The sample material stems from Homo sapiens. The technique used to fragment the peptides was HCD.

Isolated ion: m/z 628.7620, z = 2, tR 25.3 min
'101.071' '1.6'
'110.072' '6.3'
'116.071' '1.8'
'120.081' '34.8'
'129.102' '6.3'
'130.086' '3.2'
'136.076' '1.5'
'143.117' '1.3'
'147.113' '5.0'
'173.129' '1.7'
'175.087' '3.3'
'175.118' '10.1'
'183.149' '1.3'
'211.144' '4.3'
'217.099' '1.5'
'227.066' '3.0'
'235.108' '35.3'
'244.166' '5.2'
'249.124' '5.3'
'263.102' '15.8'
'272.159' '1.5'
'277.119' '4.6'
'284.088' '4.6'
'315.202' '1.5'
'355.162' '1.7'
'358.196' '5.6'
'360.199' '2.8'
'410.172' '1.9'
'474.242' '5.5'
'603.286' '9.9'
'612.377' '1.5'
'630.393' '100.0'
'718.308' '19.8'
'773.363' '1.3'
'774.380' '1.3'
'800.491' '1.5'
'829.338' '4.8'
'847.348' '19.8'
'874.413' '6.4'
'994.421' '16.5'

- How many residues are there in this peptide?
  Length: 10 residues.

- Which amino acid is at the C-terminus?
  Arginine (R)

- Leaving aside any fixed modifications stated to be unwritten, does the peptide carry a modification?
  Nope.

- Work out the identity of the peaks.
  - 175.12: y1
- 360.20: y3
- 474.24: y4
- 603.29: y5
- 718.31: y6
- 847.35: y7
- 994.42: y8
- 263.10: b2
- 410.17: b3
- 829.34: y7-H2O
- 235.11: a2
- 249.12: int FE-CO
- 277.12: int FE
- 101.07: imm. Q
- 120.08: imm. F

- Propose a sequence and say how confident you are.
  DFFEDENGQR
Confidence in the match: almost certain, 99%

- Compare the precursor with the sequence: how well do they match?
  Theory gives m/z 628.7625; the error is then -0.9 ppm.

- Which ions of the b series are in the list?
  b2 and b3.